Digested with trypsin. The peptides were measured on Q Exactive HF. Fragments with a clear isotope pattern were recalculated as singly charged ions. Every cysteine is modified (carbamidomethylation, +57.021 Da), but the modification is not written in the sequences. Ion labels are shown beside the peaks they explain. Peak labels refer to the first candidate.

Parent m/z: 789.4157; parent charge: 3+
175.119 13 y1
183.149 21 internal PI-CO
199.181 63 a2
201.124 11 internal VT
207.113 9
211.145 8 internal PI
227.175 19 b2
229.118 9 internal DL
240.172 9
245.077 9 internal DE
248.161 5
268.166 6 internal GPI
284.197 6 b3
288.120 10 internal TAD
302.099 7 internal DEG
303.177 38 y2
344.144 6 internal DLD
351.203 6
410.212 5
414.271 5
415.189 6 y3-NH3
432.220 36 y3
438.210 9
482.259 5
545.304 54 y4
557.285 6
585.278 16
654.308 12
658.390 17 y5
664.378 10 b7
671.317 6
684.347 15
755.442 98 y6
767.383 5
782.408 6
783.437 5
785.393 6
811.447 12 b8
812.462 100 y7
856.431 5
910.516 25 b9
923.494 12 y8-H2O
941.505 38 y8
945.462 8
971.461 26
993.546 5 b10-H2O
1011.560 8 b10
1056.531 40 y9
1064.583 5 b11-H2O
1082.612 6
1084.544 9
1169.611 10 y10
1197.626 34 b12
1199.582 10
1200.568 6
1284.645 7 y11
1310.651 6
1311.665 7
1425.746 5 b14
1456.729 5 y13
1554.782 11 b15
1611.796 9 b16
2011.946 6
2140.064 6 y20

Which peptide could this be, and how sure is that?
1. IIGATAHFVTADLDEGPIIEQR (prob. 99%)

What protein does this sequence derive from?
ACT domain-containing protein (BJF96_g9901, A0A2J8DA83), residues 214 to 235.

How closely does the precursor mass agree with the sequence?
m/z (calc) = 789.4165; error = -1.1 ppm.

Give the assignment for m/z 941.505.
m/z 941.505 is y8: the last 8 residues (EGPIIEQR), charge 1+.